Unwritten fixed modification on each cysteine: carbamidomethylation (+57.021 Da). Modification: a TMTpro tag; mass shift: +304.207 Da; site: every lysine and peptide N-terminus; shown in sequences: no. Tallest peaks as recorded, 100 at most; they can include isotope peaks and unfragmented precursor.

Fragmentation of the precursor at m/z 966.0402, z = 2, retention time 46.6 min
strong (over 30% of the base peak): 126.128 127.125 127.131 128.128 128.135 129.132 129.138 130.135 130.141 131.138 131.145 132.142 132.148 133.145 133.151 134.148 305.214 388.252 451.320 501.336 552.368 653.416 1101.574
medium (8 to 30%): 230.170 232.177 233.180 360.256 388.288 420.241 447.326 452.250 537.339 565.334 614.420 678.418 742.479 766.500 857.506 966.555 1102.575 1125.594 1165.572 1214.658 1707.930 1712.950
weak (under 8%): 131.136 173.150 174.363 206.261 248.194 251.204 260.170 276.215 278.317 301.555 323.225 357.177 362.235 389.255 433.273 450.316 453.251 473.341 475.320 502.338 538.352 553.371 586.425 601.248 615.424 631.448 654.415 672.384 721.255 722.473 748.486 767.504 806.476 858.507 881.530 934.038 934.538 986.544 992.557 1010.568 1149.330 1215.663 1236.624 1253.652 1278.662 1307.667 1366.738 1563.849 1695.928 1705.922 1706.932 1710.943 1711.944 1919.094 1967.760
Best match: M[Oxidation]ILQDEDITTK (confident, 99%)
Modifications: oxidation on M1
Molecular formula: C71[13C]14H145N15[15N]4O28S
Precursor mass error: +4.2 ppm
Share of listed intensity explained: 84%
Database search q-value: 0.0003
Neutral mass: 1930.066 Da
Explained peaks: {"451.320": "y1", "552.368": "y2", "653.416": "y3", "766.500": "y4", "881.530": "y5", "1010.568": "y6", "1125.594": "y7", "1253.652": "y8", "1366.738": "y9", "452.250": "b1", "565.334": "b2", "678.418": "b3", "806.476": "b4", "1165.572": "b7", "1278.662": "b8", "748.486": "y4-H2O", "992.557": "y6-H2O", "1236.624": "y8-NH3", "501.336": "b2-CH4SO", "614.420": "b3-CH4SO", "742.479": "b4-CH4SO", "857.506": "b5-CH4SO", "986.544": "b6-CH4SO", "1101.574": "b7-CH4SO", "1214.658": "b8-CH4SO", "537.339": "a2", "934.038": "p-CH4SO(2+)", "357.177": "int. LQD", "305.214": "cleaved tag", "126.128": "tag reporter", "127.125": "tag reporter", "127.131": "tag reporter", "128.128": "tag reporter", "128.135": "tag reporter", "129.132": "tag reporter", "129.138": "tag reporter", "130.135": "tag reporter", "130.141": "tag reporter", "131.136": "tag reporter", "131.138": "tag reporter", "131.145": "tag reporter", "132.142": "tag reporter", "132.148": "tag reporter", "133.145": "tag reporter", "133.151": "tag reporter", "134.148": "tag reporter", "453.251": "b1 iso1", "502.338": "b2-CH4SO iso1", "553.371": "y2 iso1", "615.424": "b3-CH4SO iso1", "654.415": "y3 iso1", "767.504": "y4 iso1", "858.507": "b5-CH4SO iso1", "934.538": "p-CH4SO(2+) iso1", "1102.575": "b7-CH4SO iso1", "1215.663": "b8-CH4SO iso1"}

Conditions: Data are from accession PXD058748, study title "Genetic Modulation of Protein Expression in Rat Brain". Sample species: Rattus norvegicus. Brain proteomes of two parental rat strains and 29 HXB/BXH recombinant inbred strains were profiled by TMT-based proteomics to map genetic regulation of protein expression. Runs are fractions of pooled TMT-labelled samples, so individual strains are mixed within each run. The sample: material: whole brain. The proteins had been digested by trypsin. MS2 spectra: HCD, acquired on Orbitrap Fusion.